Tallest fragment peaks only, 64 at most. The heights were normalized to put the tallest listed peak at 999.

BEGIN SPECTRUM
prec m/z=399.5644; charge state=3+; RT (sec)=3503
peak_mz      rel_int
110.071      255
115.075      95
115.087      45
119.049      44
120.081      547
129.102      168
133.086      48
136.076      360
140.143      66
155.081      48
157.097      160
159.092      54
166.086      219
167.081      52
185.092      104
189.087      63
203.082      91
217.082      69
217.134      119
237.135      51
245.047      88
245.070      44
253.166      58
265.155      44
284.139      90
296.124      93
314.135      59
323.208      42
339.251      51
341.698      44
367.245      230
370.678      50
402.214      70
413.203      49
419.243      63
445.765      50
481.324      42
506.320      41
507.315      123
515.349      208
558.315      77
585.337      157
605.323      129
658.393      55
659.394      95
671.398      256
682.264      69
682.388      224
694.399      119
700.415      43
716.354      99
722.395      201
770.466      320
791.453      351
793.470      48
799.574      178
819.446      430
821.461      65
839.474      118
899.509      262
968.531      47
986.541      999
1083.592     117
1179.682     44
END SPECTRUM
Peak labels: y(1) = 166.086, y(2) = 265.155, y(3) = 402.214, y(4) = 558.315, y(5) = 671.398, y(6) = 770.466, y(7) = 899.509, y(8) = 986.541, y(9) = 1083.592, y(8)-H2O = 968.531, internal PSE-H2O = 296.124, internal PSE = 314.135, internal PSEV = 413.203, internal VLRH = 506.320, internal PSEVLR = 682.388, Imm-H = 110.071, Imm-F = 120.081
Match: LPSEVLRHVF
Assignment confidence: 99%
Elemental formula: C56H89N15O14 | Calculated mass: 1195.6713 Da | Share of listed intensity explained: 42% | Cleavages seen: 9 of 9 | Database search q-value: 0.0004 | Protein's organism: Homo sapiens | Precursor neutral mass: 1195.671 Da

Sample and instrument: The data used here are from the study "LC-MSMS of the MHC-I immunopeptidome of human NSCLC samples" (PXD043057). Sample source (organism): Homo sapiens. Sample conditions: material: lung tumor tissue; clinical group: non-small cell lung carcinoma; extract: MHC class I immunoprecipitation (W6/32), eluted peptides. Protease digestion: not performed. The peptides were measured on orbitrap.